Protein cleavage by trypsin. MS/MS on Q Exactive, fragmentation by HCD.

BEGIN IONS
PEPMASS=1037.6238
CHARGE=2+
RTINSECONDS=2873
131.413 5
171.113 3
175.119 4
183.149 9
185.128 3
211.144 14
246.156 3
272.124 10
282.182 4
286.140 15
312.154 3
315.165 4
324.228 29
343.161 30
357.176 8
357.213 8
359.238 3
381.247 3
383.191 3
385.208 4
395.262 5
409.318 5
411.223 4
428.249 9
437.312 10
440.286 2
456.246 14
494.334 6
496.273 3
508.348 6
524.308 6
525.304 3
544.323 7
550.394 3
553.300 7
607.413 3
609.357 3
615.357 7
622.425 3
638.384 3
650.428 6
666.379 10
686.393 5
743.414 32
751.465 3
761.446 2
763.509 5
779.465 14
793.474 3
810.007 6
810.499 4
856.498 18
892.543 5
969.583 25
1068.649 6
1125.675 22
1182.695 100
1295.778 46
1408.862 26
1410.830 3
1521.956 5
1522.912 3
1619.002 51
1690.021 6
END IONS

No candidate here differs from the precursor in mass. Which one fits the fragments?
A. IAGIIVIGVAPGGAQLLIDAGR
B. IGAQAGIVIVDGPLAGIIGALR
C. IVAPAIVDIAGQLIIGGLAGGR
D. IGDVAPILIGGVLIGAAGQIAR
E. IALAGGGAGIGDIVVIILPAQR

D

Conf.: secure
Annotated peaks:
- 175.119: y1 +R
- 246.156: y2 +A
- 359.238: y3 +I
- 544.323: y5 +GQ
- 615.357: y6 +A
- 686.393: y7 +A
- 743.414: y8 +G
- 856.498: y9 +I
- 969.583: y10 +L
- 1068.649: y11 +V
- 1125.675: y12 +G
- 1182.695: y13 +G
- 1295.778: y14 +I
- 1408.862: y15 +L
- 1521.956: y16 +I
- 1619.002: y17 +P
- 810.007: y17(2+)
- 1690.021: y18 +A
- 171.113: b2 +IG
- 286.140: b3 +D
- 385.208: b4 +V
- 456.246: b5 +A
- 553.300: b6 +P
- 666.379: b7 +I
- 779.465: b8 +L
- 892.543: b9 +I
- 761.446: b8-18
- 357.213: a4
- 428.249: a5
- 525.304: a6
- 638.384: a7
- 183.149: internal PI-28
- 185.128: internal IA
- 211.144: internal PI
- 272.124: internal GDV
- 282.182: internal API
- 324.228: internal PIL
- 343.161: internal GDVA
- 381.247: internal VAPI
- 383.191: internal DVAP
- 395.262: internal APIL
- 437.312: internal PILI
- 494.334: internal PILIG